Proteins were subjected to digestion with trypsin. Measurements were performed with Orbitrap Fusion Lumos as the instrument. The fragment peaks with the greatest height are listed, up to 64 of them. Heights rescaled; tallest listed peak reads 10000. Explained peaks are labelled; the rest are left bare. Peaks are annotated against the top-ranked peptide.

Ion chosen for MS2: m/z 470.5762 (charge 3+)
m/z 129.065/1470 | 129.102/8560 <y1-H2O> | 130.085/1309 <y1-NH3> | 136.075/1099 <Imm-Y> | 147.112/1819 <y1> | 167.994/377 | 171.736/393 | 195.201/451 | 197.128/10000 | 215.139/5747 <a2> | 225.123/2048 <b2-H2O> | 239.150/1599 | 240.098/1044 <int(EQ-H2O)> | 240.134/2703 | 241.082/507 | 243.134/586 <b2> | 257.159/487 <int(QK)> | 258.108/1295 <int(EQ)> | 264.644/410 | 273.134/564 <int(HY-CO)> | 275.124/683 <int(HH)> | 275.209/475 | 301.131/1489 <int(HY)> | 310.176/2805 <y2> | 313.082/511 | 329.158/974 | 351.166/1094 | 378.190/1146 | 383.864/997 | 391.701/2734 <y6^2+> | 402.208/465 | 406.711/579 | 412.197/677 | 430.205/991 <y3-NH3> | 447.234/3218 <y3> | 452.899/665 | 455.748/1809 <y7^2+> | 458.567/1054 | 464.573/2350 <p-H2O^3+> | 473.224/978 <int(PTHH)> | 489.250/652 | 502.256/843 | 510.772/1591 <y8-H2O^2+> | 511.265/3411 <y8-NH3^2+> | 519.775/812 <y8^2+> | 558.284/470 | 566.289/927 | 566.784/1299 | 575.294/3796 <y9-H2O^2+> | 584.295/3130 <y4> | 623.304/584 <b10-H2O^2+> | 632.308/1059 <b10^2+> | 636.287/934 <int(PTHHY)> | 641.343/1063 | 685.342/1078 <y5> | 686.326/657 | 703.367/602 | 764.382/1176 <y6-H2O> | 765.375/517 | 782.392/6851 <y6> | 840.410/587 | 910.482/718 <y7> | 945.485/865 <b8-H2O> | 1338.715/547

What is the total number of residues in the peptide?
A total of 11 residues.

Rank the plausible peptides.
- ELEQKPTHHYK	0.99

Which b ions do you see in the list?
b2 and b10.

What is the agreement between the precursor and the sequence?
Referenced to the computed m/z of 470.5772, the error is -2.2 ppm.

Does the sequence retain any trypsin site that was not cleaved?
No site was missed.